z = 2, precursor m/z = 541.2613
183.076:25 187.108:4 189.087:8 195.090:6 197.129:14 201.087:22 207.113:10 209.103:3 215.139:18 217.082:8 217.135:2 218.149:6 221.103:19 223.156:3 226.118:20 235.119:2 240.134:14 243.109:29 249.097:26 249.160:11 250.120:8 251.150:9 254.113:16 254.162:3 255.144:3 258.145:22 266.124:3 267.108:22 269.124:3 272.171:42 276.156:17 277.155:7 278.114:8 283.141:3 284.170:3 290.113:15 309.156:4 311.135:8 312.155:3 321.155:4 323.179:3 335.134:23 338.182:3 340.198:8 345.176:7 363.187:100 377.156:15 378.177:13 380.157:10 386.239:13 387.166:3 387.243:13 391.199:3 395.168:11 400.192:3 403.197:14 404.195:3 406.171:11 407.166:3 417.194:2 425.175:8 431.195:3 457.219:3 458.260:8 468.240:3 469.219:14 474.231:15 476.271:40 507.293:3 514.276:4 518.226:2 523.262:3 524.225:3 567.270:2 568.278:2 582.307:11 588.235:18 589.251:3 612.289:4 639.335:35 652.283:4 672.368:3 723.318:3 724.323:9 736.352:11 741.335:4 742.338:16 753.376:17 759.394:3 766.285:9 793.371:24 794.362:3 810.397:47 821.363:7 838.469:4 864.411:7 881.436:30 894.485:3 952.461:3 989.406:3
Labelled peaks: b2-H2O = 183.076; internal SE-CO = 189.087; b2 = 201.087; internal SE = 217.082; internal AGN = 243.109; internal YL-CO = 249.160; internal NY-CO = 250.120; b3-H2O = 254.113; y2-H2O = 258.145; y2 = 276.156; internal YL = 277.155; internal NY = 278.114; b4-H2O = 311.135; internal GNY = 335.134; y3-H2O = 345.176; y3 = 363.187; internal NYL = 391.199; internal AGNY = 406.171; b5-H2O = 425.175; y4-H2O = 458.260; y4 = 476.271; b6-H2O = 588.235; y5 = 639.335; y6-NH3 = 736.352; y6 = 753.376; y7-NH3 = 793.371; y7 = 810.397; y8-NH3 = 864.411; y8 = 881.436
First choice: EAAGNYLSEK (confidence 99%)
Modifications: none
Calculated mass: 1080.5088 Da
Precursor error: -0.7 ppm
Intensity explained: 52%
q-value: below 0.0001
Order taken from the database: E1-A2, E9-K10

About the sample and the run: The sample derives from Leishmania mexicana MHOM/GT/2001/U1103. Sample conditions: strain: MHOM/GT/2001/U1103 Cas9 T7; material: flagellar skeletons (axonemes) of promastigotes; genotype: parental (Cas9 T7); extract: detergent- and salt-insoluble flagellar skeleton fraction. The proteins were cleaved with trypsin. Which instrument and fragmentation? Q Exactive and HCD.